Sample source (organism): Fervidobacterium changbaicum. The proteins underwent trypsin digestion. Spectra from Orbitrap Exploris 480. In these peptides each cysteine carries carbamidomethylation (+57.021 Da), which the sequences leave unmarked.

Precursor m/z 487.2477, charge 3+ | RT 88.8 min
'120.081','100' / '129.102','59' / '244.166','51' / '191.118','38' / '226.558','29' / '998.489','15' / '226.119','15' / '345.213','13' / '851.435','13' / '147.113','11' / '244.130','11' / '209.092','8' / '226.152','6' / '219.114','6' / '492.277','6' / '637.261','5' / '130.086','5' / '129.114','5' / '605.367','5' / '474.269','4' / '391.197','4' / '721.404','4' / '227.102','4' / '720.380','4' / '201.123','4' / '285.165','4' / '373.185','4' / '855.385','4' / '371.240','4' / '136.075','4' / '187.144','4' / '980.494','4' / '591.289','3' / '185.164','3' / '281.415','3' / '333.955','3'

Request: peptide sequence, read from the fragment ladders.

Since the precursor at m/z 487.2477 has charge 3+, its neutral mass is 1458.721 Da.

y series (read from the C-terminus; start 19.018, water plus a proton):
y1 147.113: +128.095 = K
y2 244.166: +97.053 = P
y3 345.213: +101.047 = T
y4 492.277: +147.064 = F
y5 605.367: +113.090 = L/I
y6 720.380: +115.013 = D
y7 851.435: +131.055 = M
y8 998.489: +147.054 = F
From the end of the y ladder to the whole peptide (MH+): 461.24 = unidentified residues

Here is the b series, read from the N-terminus and starting from a proton (1.007):
b2 219.114: +218.107 = a mass that would fit A + F
b? 855.385: +636.271 = unidentified residues

Across the two ladders, b 219.114 to the complement of y 998.489: 243.13 = a mass that would fit D + K, or R + S

These singly charged ions give only part of the sequence: [218.107 Da][243.13 Da]FMDLFTPK. L = Leu or Ile.

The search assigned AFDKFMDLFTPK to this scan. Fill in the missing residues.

AF accounts for the 218.107 gap (calc. 218.106).
DK accounts for the 243.13 gap (calc. 243.122).
Whole peptide: calculated 1458.722 Da, measured 1458.721.

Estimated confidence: very high, 99%
Interpreted peaks: immonium F = 120.081, y1-18 = 129.102, y1-17 = 130.086, y1 = 147.113, a2 = 191.118, b2 = 219.114, int(DK) = 244.130, y2 = 244.166, y3 = 345.213, int(FDK) = 391.197, y4-18 = 474.269, y4 = 492.277, b5-18 = 591.289, y5 = 605.367, y6 = 720.380, y7 = 851.435, b7 = 855.385, y8-18 = 980.494, y8 = 998.489